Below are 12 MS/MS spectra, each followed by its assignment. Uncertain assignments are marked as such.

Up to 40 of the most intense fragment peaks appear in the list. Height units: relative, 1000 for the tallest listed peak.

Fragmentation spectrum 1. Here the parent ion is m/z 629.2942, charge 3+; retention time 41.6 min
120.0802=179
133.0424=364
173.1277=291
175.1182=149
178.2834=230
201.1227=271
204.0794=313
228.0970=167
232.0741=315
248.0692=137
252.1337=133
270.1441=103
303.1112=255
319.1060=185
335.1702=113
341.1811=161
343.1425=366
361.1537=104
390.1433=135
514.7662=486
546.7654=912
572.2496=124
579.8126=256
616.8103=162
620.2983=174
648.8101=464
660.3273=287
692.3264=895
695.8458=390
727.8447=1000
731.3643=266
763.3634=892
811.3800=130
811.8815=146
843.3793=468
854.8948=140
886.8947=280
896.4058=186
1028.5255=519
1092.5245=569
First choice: TAGC[Carbamidomethyl]VTGGEEIYLLC[Carbamidomethyl]DK (60%); something unlisted (40%)
Peaks accounted for: C(cam) immonium (133.0424), b4 (390.1433), b6-H2O (572.2496), y10²⁺ (620.2983), y11²⁺ (648.8101)

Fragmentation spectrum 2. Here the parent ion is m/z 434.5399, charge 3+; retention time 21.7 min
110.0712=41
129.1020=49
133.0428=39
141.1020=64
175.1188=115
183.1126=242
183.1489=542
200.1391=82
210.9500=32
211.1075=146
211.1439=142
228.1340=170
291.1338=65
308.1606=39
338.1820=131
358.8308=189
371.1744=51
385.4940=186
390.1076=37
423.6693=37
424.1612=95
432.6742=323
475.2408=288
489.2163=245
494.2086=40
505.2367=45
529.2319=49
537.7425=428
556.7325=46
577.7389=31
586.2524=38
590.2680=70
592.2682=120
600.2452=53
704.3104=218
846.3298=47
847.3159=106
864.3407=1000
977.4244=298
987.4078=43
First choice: INPIC[Carbamidomethyl]NDHYR (99%)
Monoisotopic mass: 1300.5983 Da | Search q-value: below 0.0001 | Protein: Lymphokine-activated killer T-cell-originated protein kinase (PBK, Q96KB5)
Peaks accounted for: H immonium (110.0712), C(cam) immonium (133.0428), y1 (175.1188), internal PI-CO (183.1489), a2 (200.1391), b2-NH3 (211.1075), internal PI (211.1439), b2 (228.1340), b3-NH3 (308.1606), y2 (338.1820), y8³⁺ (358.8308), internal PIC[Carbamidomethyl] (371.1744), internal C[Carbamidomethyl]ND (390.1076), y6-H2O²⁺ (423.6693), y6-NH3²⁺ (424.1612), y6²⁺ (432.6742), y3 (475.2408), y7²⁺ (489.2163), y8-NH3²⁺ (529.2319), y8²⁺ (537.7425), y9-NH3²⁺ (586.2524), y4 (590.2680), internal PIC[Carbamidomethyl]ND (600.2452), y5 (704.3104), y6-H2O (846.3298), y6-NH3 (847.3159), y6 (864.3407), y7 (977.4244)

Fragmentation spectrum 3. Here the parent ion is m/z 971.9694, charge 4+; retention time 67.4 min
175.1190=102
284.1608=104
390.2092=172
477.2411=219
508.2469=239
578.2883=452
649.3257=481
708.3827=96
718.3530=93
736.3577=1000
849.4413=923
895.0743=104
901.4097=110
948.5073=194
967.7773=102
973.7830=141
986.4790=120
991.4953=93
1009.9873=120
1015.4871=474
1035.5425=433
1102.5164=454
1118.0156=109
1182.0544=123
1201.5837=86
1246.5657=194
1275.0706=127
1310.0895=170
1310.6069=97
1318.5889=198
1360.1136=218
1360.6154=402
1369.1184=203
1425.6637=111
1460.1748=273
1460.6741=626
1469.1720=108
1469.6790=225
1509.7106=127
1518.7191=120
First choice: AWLLHSGPEGPGTLDTDDRSEQEGSTLSVISATSSAGR (90%)
Monoisotopic mass: 3883.8460 Da | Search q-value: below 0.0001 | Protein: AP-5 complex subunit zeta-1 (AP5Z1, O43299)
Peaks accounted for: y1 (175.1190), y4 (390.2092), y5 (477.2411), y6 (578.2883), y7 (649.3257), b6 (708.3827), y8-H2O (718.3530), y8 (736.3577), y9 (849.4413), y10 (948.5073), b9 (991.4953), b19²⁺ (1009.9873), y11 (1035.5425), b21²⁺ (1118.0156), b22²⁺ (1182.0544), b23²⁺ (1246.5657), b24²⁺ (1275.0706), b25-NH3²⁺ (1310.0895), b25²⁺ (1318.5889), b26-H2O²⁺ (1360.1136), b26-NH3²⁺ (1360.6154), b26²⁺ (1369.1184), b27²⁺ (1425.6637), b28-H2O²⁺ (1460.1748), b28-NH3²⁺ (1460.6741), b28²⁺ (1469.1720), b28²⁺ isotope (1469.6790), b29-H2O²⁺ (1509.7106), b29²⁺ (1518.7191)

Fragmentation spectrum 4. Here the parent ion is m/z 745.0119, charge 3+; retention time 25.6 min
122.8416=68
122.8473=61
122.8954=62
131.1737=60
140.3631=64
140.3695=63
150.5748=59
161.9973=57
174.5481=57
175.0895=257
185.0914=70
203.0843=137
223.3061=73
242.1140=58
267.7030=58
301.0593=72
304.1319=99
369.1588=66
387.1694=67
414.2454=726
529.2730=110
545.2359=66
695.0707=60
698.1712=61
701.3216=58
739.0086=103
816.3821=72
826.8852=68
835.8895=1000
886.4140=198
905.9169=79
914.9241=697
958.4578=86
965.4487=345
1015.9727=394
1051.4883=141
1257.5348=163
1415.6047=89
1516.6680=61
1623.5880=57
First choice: MATTGTPTADRGDAAATDDPAAR (99%)
Monoisotopic mass: 2232.0077 Da | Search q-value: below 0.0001 | Protein: Dipeptidyl peptidase 9 (DPP9, Q86TI2)
Peaks accounted for: a2 (175.0895), b2 (203.0843), b3 (304.1319), b4-H2O (387.1694), y4 (414.2454), y5 (529.2730), b6-H2O (545.2359), y14²⁺ (701.3216), parent-H2O³⁺ (739.0086), y8 (816.3821), y17-H2O²⁺ (826.8852), y17²⁺ (835.8895), y18²⁺ (886.4140), y19-H2O²⁺ (905.9169), y19²⁺ (914.9241), y10 (958.4578), y20²⁺ (965.4487), y21²⁺ (1015.9727), y22²⁺ (1051.4883)

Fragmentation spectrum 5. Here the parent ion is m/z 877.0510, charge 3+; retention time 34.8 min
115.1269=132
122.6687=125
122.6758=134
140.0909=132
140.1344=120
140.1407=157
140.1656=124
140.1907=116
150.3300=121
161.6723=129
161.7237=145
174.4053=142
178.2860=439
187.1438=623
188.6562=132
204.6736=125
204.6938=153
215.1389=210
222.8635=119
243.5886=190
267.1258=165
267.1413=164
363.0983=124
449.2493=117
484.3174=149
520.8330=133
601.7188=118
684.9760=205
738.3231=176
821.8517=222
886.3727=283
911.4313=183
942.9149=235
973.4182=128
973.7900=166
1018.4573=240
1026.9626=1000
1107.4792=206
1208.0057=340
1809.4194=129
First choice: TLSDC[Carbamidomethyl]PALEGSQNGC[Carbamidomethyl]QHENDAAVR (90%)
Monoisotopic mass: 2628.1293 Da | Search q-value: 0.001 | Protein: Lysyl oxidase homolog 4 (LOXL4, Q96JB6)
Peaks accounted for: a2 (187.1438), b2 (215.1389), internal SDC[Carbamidomethyl] (363.0983), y15²⁺ (821.8517), y16²⁺ (886.3727), y8 (911.4313), y17²⁺ (942.9149), y19²⁺ (1026.9626), y22²⁺ (1208.0057)

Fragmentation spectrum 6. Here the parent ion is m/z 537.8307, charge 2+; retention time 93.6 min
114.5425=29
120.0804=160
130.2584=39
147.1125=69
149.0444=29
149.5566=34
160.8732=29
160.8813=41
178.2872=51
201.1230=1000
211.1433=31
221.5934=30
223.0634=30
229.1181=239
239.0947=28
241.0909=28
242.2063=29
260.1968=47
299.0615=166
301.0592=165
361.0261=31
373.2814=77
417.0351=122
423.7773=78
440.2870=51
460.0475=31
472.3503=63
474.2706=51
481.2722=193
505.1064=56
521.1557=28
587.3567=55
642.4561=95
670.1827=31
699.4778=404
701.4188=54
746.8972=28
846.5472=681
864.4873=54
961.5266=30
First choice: DIFGGLVLLK (99%)
Monoisotopic mass: 1073.6485 Da | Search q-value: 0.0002 | Protein: Long-chain fatty acid transport protein 4 (SLC27A4, Q6P1M0)
Peaks accounted for: F immonium (120.0804), y1 (147.1125), a2 (201.1230), b2 (229.1181), y2 (260.1968), y3 (373.2814), y8²⁺ (423.7773), y4 (472.3503), y6 (642.4561), y7 (699.4778), y8 (846.5472)

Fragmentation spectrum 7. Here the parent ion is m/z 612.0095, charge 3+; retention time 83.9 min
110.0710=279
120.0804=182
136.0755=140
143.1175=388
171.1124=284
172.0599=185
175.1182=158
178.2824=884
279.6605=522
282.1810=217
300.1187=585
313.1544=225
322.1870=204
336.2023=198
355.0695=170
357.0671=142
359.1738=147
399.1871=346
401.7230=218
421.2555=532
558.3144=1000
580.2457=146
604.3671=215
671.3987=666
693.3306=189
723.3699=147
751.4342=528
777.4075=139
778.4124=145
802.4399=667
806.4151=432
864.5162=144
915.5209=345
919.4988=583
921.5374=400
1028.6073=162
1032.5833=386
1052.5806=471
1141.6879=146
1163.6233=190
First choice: VDNNHLLLLMIHVFR (99%)
Monoisotopic mass: 1833.0083 Da | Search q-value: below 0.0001 | Protein: Pleckstrin homology domain-containing family M member 2 (PLEKHM2, Q8IWE5)
Peaks accounted for: H immonium (110.0710), F immonium (120.0804), y1 (175.1182), y4²⁺ (279.6605), y2 (322.1870), y5²⁺ (336.2023), y6²⁺ (401.7230), y3 (421.2555), y4 (558.3144), b5 (580.2457), y5 (671.3987), b6 (693.3306), y6 (802.4399), b7 (806.4151), y7 (915.5209), b8 (919.4988), y8 (1028.6073), b9 (1032.5833), y9 (1141.6879), b10 (1163.6233)

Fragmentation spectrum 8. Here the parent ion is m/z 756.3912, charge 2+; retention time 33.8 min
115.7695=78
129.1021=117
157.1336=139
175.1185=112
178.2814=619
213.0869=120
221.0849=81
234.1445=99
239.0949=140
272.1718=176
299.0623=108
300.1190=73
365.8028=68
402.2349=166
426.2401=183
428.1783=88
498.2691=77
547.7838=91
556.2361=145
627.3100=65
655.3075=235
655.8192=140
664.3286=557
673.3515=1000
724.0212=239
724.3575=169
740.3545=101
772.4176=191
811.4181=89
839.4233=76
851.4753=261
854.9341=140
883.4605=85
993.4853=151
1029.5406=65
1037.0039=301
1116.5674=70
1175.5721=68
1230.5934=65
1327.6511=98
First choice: ALPDSQQVPSSPASK (90%)
Monoisotopic mass: 1510.7627 Da | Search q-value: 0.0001 | Protein: Regulator of G-protein signaling 12 (RGS12, O14924)
Peaks accounted for: y1-H2O (129.1021), a2 (157.1336), y2 (234.1445), internal PDS (300.1190), y4 (402.2349), internal PDSQ (428.1783), internal PDSQQ (556.2361), internal PDSQQV (655.3075), y13-NH3²⁺ (655.8192), y13²⁺ (664.3286), y7 (673.3515), b7 (740.3545), y8 (772.4176), b8 (839.4233), y9-NH3 (883.4605), y12 (1230.5934), y13 (1327.6511)

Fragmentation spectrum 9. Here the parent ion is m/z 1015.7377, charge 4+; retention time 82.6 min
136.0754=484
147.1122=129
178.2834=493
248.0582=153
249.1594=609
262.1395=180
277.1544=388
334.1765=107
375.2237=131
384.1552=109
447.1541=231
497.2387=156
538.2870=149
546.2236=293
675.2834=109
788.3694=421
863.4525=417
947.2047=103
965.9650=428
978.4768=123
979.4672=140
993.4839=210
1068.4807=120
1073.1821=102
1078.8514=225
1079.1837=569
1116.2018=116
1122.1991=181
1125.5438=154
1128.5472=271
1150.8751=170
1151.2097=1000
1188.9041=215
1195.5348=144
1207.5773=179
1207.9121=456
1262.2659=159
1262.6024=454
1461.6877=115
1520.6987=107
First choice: LYYGLSEGEAAGRPAGPDPLDPTDLNGAHFDPEVYLDK (90%)
Monoisotopic mass: 4058.9174 Da | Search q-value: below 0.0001 | Protein: Vacuolar protein sorting-associated protein 51 homolog (VPS51, Q9UID3)
Peaks accounted for: Y immonium (136.0754), y1 (147.1122), a2 (249.1594), y2 (262.1395), b2 (277.1544), internal YGL (334.1765), y3 (375.2237), internal YYG (384.1552), b4 (497.2387), y4 (538.2870), b16-NH3²⁺ (788.3694), y7 (863.4525), y17²⁺ (965.9650), y8 (978.4768), y31³⁺ (1078.8514), y31³⁺ isotope (1079.1837), y9 (1125.5438), y20²⁺ (1128.5472), y33³⁺ (1150.8751), y35³⁺ (1207.5773), y35³⁺ isotope (1207.9121), y10 (1262.6024)

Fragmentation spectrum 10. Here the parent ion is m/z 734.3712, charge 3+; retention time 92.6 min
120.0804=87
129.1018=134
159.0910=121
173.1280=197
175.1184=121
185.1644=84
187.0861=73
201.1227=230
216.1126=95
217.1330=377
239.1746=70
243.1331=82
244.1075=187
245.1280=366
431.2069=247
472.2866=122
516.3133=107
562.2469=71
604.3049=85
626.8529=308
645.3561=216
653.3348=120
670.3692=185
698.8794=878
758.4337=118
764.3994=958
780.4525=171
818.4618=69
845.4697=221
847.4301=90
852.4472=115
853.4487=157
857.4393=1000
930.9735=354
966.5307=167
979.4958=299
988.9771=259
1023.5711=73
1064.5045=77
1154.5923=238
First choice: GWPFWMGSPPDSVLAELRR (99%)
Monoisotopic mass: 2200.0888 Da | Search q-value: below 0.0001 | Protein: AP-4 complex accessory subunit RUSC2 (RUSC2, Q8N2Y8)
Peaks accounted for: F immonium (120.0804), W immonium (159.0910), y1 (175.1184), a2 (216.1126), internal PF-CO (217.1330), internal EL (243.1331), b2 (244.1075), internal PF (245.1280), internal WPF (431.2069), y8²⁺ (472.2866), internal PFWM (562.2469), y11²⁺ (626.8529), y17³⁺ (653.3348), y12²⁺ (670.3692), y13²⁺ (698.8794), y14²⁺ (764.3994), y15²⁺ (857.4393), y16²⁺ (930.9735), y17²⁺ (979.4958)

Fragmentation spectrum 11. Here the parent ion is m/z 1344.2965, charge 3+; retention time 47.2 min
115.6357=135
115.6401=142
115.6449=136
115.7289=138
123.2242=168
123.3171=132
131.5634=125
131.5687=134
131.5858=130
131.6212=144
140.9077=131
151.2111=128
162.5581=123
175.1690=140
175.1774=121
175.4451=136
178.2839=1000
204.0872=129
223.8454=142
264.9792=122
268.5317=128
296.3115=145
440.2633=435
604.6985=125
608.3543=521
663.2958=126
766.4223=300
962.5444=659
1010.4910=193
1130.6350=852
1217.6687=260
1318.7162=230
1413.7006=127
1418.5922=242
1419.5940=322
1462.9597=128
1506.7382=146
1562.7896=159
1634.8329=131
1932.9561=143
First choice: TLC[Carbamidomethyl]EEEEEGQGRPQQAVASPSNAEDTSPAPVSAPAPPAR (90%)
Monoisotopic mass: 4029.8610 Da | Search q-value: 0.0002 | Protein: EH domain-binding protein 1-like protein 1 (EHBP1L1, Q8N3D4)
Peaks accounted for: y4 (440.2633), y6 (608.3543), y8 (766.4223), y10 (962.5444), y12 (1130.6350), y13 (1217.6687), y14 (1318.7162), b12 (1418.5922), b12 isotope (1419.5940), y16 (1562.7896)

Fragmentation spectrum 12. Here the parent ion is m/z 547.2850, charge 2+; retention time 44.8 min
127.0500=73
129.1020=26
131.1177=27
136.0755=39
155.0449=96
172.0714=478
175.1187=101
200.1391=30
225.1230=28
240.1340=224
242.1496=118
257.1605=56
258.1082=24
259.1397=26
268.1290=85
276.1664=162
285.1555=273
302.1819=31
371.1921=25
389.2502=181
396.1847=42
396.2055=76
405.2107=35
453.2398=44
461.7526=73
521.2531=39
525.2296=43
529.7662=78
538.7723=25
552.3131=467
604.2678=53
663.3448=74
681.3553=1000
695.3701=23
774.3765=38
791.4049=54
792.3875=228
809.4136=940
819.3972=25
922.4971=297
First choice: GNLQEYLTR (99%)
Monoisotopic mass: 1092.5564 Da | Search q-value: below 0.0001 | Protein: TGF-beta receptor type-2 (TGFBR2, P37173)
Peaks accounted for: Y immonium (136.0755), b2-NH3 (155.0449), b2 (172.0714), y1 (175.1187), internal LQ (242.1496), a3 (257.1605), internal QE (258.1082), y2-NH3 (259.1397), b3-NH3 (268.1290), y2 (276.1664), b3 (285.1555), internal LQE (371.1921), y3 (389.2502), b4-NH3 (396.1847), y6-H2O²⁺ (396.2055), y6²⁺ (405.2107), y7-NH3²⁺ (453.2398), y7²⁺ (461.7526), b5-NH3 (525.2296), parent-NH3²⁺ (538.7723), y4 (552.3131), y5-H2O (663.3448), y5 (681.3553), y6-H2O (791.4049), y6-NH3 (792.3875), y6 (809.4136), y7 (922.4971)

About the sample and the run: The sample comes from Homo sapiens. Conditions of this sample: strain: U2OS; material: cells; genotype: overexpression of TMEM55B-GFP; extract: GFP immunoprecipitation, gel bands. Enzymatic digestion was performed using trypsin. The instrument was Orbitrap Fusion Lumos, and the fragmentation method was HCD.